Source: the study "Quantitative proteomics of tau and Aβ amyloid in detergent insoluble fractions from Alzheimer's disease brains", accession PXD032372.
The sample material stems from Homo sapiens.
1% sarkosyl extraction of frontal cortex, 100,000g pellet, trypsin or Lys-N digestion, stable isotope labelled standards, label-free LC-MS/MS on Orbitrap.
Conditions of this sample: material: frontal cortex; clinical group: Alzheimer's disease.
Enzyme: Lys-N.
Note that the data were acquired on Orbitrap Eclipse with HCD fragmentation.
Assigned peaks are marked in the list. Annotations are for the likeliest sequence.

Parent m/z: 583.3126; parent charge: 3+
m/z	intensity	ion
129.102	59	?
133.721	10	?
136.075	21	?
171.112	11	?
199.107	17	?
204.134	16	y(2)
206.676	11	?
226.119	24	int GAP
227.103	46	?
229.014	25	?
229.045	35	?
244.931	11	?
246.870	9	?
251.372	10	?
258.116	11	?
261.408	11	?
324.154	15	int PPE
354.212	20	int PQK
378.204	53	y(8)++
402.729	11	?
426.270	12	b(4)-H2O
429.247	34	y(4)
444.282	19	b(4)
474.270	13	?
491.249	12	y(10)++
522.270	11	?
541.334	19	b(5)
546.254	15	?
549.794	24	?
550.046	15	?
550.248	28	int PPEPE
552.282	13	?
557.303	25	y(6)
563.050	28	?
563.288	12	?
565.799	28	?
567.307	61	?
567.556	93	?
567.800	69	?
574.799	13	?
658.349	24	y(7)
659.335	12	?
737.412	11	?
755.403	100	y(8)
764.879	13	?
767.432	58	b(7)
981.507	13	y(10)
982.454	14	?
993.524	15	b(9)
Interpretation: KTITPPEPEPTGAPQKG
Confidence: 99%
Mass error: +0.4 ppm | From protein: Breast carcinoma-amplified sequence 1 (BCAS1, O75363) | Species: Homo sapiens | Neutral mass: 1746.916 Da | Residues whose order the peaks leave open: K1-T4, P6-E7, P8-E9, G12-A13, P14-Q15, K16-G17